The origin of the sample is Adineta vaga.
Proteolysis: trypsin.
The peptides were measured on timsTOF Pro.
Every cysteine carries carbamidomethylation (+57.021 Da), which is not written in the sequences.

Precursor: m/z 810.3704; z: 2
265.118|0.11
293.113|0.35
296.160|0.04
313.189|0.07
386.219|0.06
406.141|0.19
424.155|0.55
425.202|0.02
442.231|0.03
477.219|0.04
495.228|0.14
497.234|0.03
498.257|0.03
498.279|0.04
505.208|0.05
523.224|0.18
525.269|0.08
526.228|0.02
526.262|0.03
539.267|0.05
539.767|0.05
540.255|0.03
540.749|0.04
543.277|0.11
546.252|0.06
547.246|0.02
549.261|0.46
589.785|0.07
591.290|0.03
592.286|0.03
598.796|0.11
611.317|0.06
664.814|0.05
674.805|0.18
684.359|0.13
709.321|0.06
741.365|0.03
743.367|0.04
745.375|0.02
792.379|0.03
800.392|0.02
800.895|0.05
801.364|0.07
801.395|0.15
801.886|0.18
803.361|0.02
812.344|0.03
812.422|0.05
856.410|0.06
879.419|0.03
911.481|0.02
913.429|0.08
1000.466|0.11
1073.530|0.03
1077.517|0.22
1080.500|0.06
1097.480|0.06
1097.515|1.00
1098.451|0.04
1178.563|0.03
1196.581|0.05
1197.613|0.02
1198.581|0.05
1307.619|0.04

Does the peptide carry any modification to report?
No.

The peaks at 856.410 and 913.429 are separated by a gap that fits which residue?
The gap is 57.019, which matches glycine (G), residue mass 57.021.

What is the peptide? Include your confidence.
EYMVPSGGDWSVHR
ID confidence: confident

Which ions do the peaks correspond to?
265.118 a2; 293.113 b2; 406.141 b3-H2O; 424.155 b3; 495.228 a4; 498.279 y4; 505.208 b4-H2O; 523.224 b4; 540.255 y10-H2O^2; 540.749 y10-NH3^2; 549.261 y10^2; 589.785 y11-H2O^2; 598.796 y11^2; 684.359 y5; 801.364 precursor-H2O^2; 856.410 y7; 913.429 y8; 1000.466 y9; 1097.515 y10; 1178.563 y11-H2O; 1196.581 y11
Probable co-eluting peptide: QALETPTGIYCPNR/2 at m/z 810.40, with 313.189 b3; 442.231 b4; 543.277 b5; 879.419 y7; 911.481 b9; 1077.517 y9